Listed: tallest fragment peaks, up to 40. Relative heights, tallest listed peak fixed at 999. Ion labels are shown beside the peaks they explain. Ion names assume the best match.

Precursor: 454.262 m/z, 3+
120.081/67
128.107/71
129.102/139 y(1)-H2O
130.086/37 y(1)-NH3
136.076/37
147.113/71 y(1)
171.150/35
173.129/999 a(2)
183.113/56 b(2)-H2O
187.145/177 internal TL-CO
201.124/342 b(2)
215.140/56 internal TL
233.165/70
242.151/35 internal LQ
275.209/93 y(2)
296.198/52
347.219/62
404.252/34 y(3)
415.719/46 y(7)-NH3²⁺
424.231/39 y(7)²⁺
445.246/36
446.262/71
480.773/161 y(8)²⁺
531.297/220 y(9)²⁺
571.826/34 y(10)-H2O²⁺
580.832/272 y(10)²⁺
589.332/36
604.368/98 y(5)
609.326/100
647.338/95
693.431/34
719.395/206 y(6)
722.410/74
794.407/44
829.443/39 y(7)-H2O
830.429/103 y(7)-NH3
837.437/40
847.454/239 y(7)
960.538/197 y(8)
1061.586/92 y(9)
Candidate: TVVTLQDSLEKK (confidence 99%)
Modifications: none; Chemical formula: C59H105N15O21; Theoretical neutral mass: 1359.7609 Da; Bonds covered: 9 of 11; Precursor neutral mass: 1359.764 Da; Order not fixed by the main ion series: T1-V2, S8-L9
Probably mixed in: ADLYLEGK, 2+, precursor 454.74. Ions: y(4) (446.262); y(5) (609.326); y(6) (722.410); y(7) (837.437)

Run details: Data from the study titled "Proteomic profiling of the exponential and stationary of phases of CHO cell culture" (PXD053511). The analysed material came from Cricetulus griseus. Sample conditions: strain: CHO-K1GS (non-antibody producing); material: cell pellet; medium: CD FortiCHO with 4 mM L-glutamine; treatment: cycloheximide before harvest; dose: 100 µg/ml for 5 min; time: 96 h (exponential phase). The peptides come from proteins digested with trypsin. Spectra from Orbitrap Eclipse, fragmentation method HCD.